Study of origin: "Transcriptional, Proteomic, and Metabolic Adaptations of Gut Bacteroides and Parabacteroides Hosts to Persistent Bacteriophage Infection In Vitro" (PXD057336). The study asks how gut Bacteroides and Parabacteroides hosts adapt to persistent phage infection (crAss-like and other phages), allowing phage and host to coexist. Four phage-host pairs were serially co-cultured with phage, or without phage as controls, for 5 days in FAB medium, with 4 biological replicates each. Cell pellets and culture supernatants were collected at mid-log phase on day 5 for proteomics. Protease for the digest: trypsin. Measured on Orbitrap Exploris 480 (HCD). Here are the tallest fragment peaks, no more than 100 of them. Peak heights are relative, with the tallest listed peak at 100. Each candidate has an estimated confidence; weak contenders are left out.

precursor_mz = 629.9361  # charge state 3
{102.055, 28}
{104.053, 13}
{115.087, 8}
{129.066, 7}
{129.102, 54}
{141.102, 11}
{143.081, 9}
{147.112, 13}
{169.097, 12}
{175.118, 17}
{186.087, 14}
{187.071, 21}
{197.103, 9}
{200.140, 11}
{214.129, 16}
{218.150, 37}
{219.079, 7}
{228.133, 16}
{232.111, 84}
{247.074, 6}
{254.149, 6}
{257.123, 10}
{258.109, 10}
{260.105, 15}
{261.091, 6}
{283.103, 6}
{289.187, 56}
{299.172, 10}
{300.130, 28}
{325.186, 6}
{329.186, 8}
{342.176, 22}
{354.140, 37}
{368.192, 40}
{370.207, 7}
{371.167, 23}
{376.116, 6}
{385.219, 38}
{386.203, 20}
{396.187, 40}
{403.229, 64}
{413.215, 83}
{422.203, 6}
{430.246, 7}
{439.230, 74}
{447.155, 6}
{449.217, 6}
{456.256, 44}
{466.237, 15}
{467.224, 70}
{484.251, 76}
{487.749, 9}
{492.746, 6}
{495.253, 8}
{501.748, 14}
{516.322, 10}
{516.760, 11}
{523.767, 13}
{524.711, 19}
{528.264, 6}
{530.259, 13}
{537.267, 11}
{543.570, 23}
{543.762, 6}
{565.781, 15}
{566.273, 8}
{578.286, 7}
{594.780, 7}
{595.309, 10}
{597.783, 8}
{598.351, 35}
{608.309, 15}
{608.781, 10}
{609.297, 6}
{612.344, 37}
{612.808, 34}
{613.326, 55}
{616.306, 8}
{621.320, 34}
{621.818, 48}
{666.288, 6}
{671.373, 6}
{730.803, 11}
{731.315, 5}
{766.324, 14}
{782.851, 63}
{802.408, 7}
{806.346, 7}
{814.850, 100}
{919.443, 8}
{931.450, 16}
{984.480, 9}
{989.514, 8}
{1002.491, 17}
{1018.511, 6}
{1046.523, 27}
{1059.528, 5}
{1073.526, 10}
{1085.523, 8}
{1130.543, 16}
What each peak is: y1 175.12; y11(2+) 666.29; y12(2+) 730.80; y13(2+) 766.32; y14(2+) 814.85; y14(3+) 543.57; b2 260.11; y14-CH4SO(2+) 782.85; a2 232.11; Imm-E 102.06; Imm-M 104.05
Peptide matches:
1. C[+57.0215]VPAEDSESNYGTM[+15.9949]RR (90%)
Precursor error: -1.2 ppm
Matched intensity: 18%
Cleavages seen: 5 of 15
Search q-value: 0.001
From protein: 6-phosphogluconolactonase (pgl, A0A412XQY8)
Residues: 71-86
Species: Bacteroides intestinalis
Precursor neutral mass: 1886.786 Da
Stretches of unproven order: C1-V2, D6-R15